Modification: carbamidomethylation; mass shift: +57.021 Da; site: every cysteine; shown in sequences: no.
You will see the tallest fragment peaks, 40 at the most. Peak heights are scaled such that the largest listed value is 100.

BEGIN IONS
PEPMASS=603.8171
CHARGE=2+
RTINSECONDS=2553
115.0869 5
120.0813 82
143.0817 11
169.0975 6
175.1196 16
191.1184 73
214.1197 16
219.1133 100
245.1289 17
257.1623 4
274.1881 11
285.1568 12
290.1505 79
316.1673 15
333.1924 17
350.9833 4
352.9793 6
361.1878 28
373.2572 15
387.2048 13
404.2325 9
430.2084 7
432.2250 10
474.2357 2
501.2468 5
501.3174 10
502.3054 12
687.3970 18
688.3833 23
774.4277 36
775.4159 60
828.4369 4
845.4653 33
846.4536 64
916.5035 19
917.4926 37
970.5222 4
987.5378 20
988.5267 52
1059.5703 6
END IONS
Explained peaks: internal AA-CO = 115.09, immonium F = 120.08, internal AA = 143.08, y1 = 175.12, a2 = 191.12, internal AAA = 214.12, b2 = 219.11, y2-NH3 = 257.16, y2 = 274.19, internal AAAA = 285.16, b3 = 290.15, a4 = 333.19, b4 = 361.19, y3 = 373.26, a5 = 404.23, b5 = 432.23, b6-H2O = 501.25, y4 = 502.31, y5 = 688.38, y6 = 775.42, y7-H2O = 828.44, y7 = 846.45, y8 = 917.49, y9-H2O = 970.52, y9 = 988.53, y10 = 1059.57
Top hit: FAAAASWQ[+0.9840]VVR
Confidence: 0.99
Elemental formula: C56H83N15O15; Calculated monoisotopic mass: 1205.6193 Da; Explained intensity: 78%; Protein match: TERF1-interacting nuclear factor 2 (TINF2, Q9BSI4); Position in protein: 14-24; Species: Homo sapiens; Measured neutral mass: 1205.620 Da

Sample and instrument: Organism of origin: Homo sapiens. The proteins were cleaved with trypsin. The experiment used HCD for fragmentation.